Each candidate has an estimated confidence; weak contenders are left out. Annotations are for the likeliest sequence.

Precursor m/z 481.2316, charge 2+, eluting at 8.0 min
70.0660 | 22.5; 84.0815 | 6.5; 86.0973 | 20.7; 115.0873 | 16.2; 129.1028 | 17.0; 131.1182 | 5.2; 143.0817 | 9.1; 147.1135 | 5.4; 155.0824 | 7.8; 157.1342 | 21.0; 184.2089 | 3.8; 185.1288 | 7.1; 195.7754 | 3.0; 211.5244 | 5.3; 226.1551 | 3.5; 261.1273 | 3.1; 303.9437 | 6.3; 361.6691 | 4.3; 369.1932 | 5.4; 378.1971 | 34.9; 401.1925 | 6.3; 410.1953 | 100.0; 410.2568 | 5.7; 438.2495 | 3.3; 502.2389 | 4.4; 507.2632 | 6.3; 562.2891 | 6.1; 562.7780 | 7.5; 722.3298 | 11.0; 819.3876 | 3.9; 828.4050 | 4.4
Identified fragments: {"y1": 147.1135, "y6": 722.3298, "y6^2+": 361.6691, "y7": 819.3876, "y7^2+": 410.1953, "b2": 143.0817, "y1-18": 129.1028, "y4-64": 438.2495, "y7-64^2+": 378.1971, "a2": 115.0873, "int PG": 155.0824, "imm. P": 70.0660, "imm. K-17": 84.0815}
Peptide call: AAPGYHM(ox)AK - confident, 99%
PTMs: oxidation on M7 | Elemental formula: C42H64N12O12S | Mass error: -0.1 ppm | Bond coverage: 3 of 8 | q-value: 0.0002 | Neutral mass: 960.449 Da

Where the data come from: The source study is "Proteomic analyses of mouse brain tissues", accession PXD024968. The sample originates from Mus musculus. enzyme=trypsin. Spectra from Q Exactive HF, fragmentation method HCD.